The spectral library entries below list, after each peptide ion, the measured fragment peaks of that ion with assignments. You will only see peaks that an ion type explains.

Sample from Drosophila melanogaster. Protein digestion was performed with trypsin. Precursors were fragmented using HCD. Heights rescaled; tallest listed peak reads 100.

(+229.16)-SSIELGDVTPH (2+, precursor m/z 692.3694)
<peaks>
pk 110.072 46 [immonium H]
pk 156.077 100 [y1]
pk 171.113 4 [internal-LG]
pk 173.055 3 [internal-GD]
pk 173.129 3 [internal-SI-CO]
pk 201.123 4 [internal-SI]
pk 230.170 25 [tag ion]
pk 235.119 56 [y2-H2O]
pk 253.130 25 [y2]
pk 289.207 6 [a1]
pk 317.201 11 [b1]
pk 376.239 3 [a2]
pk 386.224 3 [b2-H2O]
pk 404.234 32 [b2]
pk 489.324 15 [a3]
pk 517.318 20 [b3]
pk 618.366 8 [a4]
pk 646.361 42 [b4]
pk 731.452 4 [a5]
pk 759.446 6 [b5]
pk 816.467 7 [b6]
pk 931.495 45 [b7]
pk 1030.563 3 [b8]
</peaks>
Probability: 0.99

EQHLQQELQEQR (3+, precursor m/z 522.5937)
<peaks>
pk 110.071 83 [immonium H]
pk 112.087 13 [immonium R-NH3]
pk 158.092 22 [y1-NH3]
pk 175.119 70 [y1]
pk 223.155 11 [internal-HL-CO]
pk 240.098 36 [b2-H2O]
pk 241.082 32 [b2-NH3]
pk 242.150 12 [internal-LQ]
pk 251.150 24 [internal-HL]
pk 258.109 25 [b2]
pk 286.151 29 [y2-NH3]
pk 303.178 78 [y2]
pk 377.157 100 [b3-H2O]
pk 379.209 17 [internal-QHL]
pk 395.168 62 [b3]
pk 414.210 10 [y3-H2O]
pk 432.221 49 [y3]
pk 490.242 53 [b4-H2O]
pk 507.269 25 [internal-QHLQ]
pk 508.250 17 [b4]
pk 542.269 18 [y4-H2O]
pk 543.253 57 [y4-NH3]
pk 560.279 90 [y4]
pk 618.300 41 [b5-H2O]
pk 636.311 24 [b5]
pk 673.364 57 [y5]
pk 746.358 11 [b6-H2O]
pk 764.369 12 [b6]
pk 802.407 18 [y6]
</peaks>
Probability: 0.99

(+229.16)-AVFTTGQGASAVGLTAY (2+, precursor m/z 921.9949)
<peaks>
pk 101.071 19 [immonium Q]
pk 120.081 18 [immonium F]
pk 136.076 21 [immonium Y]
pk 141.066 16 [internal-TG-H2O]
pk 143.118 50 [internal-AV-CO]
pk 145.097 40 [internal-TA-CO]
pk 159.077 20 [internal-TG]
pk 171.113 22 [internal-AV]
pk 173.092 24 [internal-TA]
pk 182.081 28 [y1]
pk 186.087 29 [internal-GQ]
pk 230.170 81 [tag ion]
pk 254.150 43 [internal-GLT-H2O]
pk 269.124 16 [internal-TGQ-H2O]
pk 272.160 14 [internal-GLT]
pk 273.212 28 [a1]
pk 287.135 19 [internal-TGQ]
pk 301.207 84 [b1]
pk 344.157 12 [internal-TGQG]
pk 372.280 27 [a2]
pk 400.275 100 [b2]
pk 519.349 14 [a3]
pk 547.344 84 [b3]
pk 630.382 29 [b4-H2O]
pk 648.392 78 [b4]
pk 731.428 19 [b5-H2O]
pk 749.439 57 [b5]
pk 788.449 12 [b6-H2O]
pk 806.461 37 [b6]
pk 934.519 24 [b7]
pk 991.541 19 [b8]
pk 992.546 20 [b8 iso1]
</peaks>
Probability: 0.99

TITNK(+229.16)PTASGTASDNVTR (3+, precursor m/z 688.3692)
<peaks>
pk 159.077 6 [internal-AS]
pk 171.113 11 [internal-PT-CO]
pk 175.119 17 [y1]
pk 181.097 10 [internal-PT-H2O]
pk 187.144 100 [a2]
pk 197.129 5 [b2-H2O]
pk 199.108 9 [internal-PT]
pk 215.139 15 [b2]
pk 216.098 5 [internal-TN]
pk 230.170 70 [tag ion]
pk 259.140 7 [y2-NH3]
pk 472.309 10 [internal-NK(+229.16)]
pk 489.279 43 [y4]
pk 573.356 27 [internal-TNK(+229.16)]
pk 586.294 5 [y5-H2O]
pk 604.305 13 [y5]
pk 691.339 9 [y6]
pk 762.377 8 [y7]
pk 787.491 7 [b5]
pk 920.445 10 [y9]
pk 1007.476 11 [y10]
pk 1008.481 11 [y10 iso1]
pk 1078.511 9 [y11]
pk 1179.561 6 [y12]
pk 1276.616 12 [y13]
pk 1277.616 15 [y13 iso1]
</peaks>
Probability: 0.99